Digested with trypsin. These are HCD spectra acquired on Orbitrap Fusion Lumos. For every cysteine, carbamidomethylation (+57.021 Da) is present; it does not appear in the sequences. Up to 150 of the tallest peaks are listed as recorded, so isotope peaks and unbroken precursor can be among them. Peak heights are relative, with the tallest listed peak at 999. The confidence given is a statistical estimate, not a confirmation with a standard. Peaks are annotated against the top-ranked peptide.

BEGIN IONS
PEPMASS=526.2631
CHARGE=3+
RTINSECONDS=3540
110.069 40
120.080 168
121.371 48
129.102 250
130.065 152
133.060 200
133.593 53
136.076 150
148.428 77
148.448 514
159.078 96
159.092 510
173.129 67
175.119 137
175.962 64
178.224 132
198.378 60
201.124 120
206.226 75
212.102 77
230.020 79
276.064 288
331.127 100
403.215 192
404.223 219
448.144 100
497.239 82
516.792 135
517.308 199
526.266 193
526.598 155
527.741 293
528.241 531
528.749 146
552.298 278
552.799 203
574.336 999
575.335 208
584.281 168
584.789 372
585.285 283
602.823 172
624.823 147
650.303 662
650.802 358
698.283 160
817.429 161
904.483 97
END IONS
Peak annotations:
y1 +R: 175.119
y3 +TQ: 404.223
y4 +L: 517.308
y5 +G: 574.336
y7 +GW: 817.429
b3 +TND: 331.127
immonium W: 159.092
y5 M+1: 575.335
Putative peptide: TNDIGTASGWGLTQR - probable
Modifications: none | Precursor mass error: +2.1 ppm | Share of listed intensity explained: 25% | Backbone bonds with an ion: 6 of 14 | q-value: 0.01 | Precursor neutral mass: 1575.767 Da